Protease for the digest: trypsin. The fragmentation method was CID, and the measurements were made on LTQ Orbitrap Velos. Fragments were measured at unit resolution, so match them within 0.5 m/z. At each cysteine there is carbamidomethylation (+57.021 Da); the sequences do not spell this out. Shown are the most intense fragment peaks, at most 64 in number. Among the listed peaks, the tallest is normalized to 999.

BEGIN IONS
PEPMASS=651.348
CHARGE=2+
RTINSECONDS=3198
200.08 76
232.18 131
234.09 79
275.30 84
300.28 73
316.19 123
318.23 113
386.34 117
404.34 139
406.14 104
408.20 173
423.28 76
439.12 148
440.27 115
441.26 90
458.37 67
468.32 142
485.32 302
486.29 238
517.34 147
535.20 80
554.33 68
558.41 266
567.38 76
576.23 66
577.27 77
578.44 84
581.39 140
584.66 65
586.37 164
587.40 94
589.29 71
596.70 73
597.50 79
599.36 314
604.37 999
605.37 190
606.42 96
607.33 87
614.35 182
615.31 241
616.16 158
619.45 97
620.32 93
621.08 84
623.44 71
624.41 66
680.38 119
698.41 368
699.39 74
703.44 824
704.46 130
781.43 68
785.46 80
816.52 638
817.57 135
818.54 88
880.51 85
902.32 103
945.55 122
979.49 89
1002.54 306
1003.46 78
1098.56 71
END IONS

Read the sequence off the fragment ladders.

From precursor m/z 651.348 and charge 2+, the neutral mass comes to 1300.681 Da.

y ions: C-terminus first, starting mass water plus a proton (19.018):
y 275.30: +256.28 = a gap consistent with K/Q + K/Q
y 404.34: +129.04 = E
y 517.34: +113.00 = L/I
y 604.37: +87.03 = S
y 703.44: +99.07 = V
y 816.52: +113.08 = L/I
y 945.55: +129.03 = E
y 1002.54: +56.99 = G
From the final y ion to the whole peptide (MH+): 299.15 = a gap that fits L/I + W (order open)

The b ions, taken from the N-terminus, build up from a proton (1.007):
b 300.28: +299.27 = a gap that fits L/I + W (order open)
b 486.29: +186.01 = a gap that fits W, or A + D, or E + G, or S + V (order open)
b 599.36: +113.07 = L/I
b 698.41: +99.05 = V
b 785.46: +87.05 = S
b 1098.56: +313.10 = residues not identified by this step
Beyond the last b ion, up to the whole peptide (MH+, less water): 185.12 = a gap that fits A + N, or G + K/Q (order open)

The complement of y 275.30 lies 71.16 from b 1098.56: A

These steps get as far as [299.27]GELVSLEA[185.12], leaving the gaps open. Each L may be isoleucine.

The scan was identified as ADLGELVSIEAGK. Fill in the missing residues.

- ADL: calculated 299.148, observed 299.27
- GK: calculated 185.116, observed 185.12
Peptide mass: 1300.687 Da (calculated).

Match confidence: 0.99
Explained peaks: [(604.37, "y6"), (703.44, "y7"), (816.52, "y8"), (698.41, "b7"), (599.36, "b6"), (1002.54, "y10"), (558.41, "y11^2+"), (486.29, "b5"), (605.37, "y6 iso1"), (586.37, "y6-H2O"), (517.34, "y5"), (468.32, "b5-H2O"), (581.39, "b6-H2O"), (404.34, "y4"), (817.57, "y8 iso1"), (704.46, "y7 iso1"), (945.55, "y9"), (680.38, "b7-H2O"), (386.34, "y4-H2O"), (880.51, "b9-H2O"), (275.30, "y3"), (785.46, "b8"), (1003.46, "y10 iso1"), (699.39, "b7 iso1"), (300.28, "b3"), (1098.56, "b11"), (458.37, "a5")]